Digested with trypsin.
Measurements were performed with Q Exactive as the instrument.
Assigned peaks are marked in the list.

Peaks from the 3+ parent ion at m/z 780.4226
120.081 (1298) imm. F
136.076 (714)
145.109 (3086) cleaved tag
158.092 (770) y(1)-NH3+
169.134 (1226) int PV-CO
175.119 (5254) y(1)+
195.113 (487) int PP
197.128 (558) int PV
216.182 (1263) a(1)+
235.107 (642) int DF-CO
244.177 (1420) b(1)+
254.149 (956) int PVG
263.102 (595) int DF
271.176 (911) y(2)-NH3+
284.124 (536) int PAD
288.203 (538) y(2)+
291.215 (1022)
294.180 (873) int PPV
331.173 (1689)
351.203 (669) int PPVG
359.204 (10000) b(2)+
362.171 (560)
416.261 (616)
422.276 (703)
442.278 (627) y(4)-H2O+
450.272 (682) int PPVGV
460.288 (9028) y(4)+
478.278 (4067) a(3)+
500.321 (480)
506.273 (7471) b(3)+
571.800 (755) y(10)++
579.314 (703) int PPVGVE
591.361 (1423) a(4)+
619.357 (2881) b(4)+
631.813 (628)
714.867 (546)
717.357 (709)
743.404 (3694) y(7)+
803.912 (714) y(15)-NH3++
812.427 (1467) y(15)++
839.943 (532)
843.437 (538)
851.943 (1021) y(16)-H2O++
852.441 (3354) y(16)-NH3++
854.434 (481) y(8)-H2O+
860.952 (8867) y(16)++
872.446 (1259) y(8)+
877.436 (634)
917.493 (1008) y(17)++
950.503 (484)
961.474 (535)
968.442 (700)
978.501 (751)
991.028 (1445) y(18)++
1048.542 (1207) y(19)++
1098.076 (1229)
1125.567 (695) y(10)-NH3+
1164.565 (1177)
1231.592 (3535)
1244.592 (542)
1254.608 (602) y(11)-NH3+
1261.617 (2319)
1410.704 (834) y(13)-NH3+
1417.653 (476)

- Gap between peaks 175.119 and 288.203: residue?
  Observed 113.084, residue mass 113.084, matched to leucine or isoleucine (L/I).

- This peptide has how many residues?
  Length: 20 residues.

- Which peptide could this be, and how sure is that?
  (itraq4)-VDFLPPVGVENREPADATIR
Confidence: 99%

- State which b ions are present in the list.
  b1, b2, b3 and b4.

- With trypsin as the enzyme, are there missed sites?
  Yes, 1: after R12.

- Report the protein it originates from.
  Mannosyl-oligosaccharide 1,2-alpha-mannosidase IA (Man1a1, P45700), residues 176 to 195 (other genes whose proteins hold it: 1).

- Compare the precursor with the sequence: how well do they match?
  Referenced to the computed m/z of 780.4207, the error is +2.4 ppm.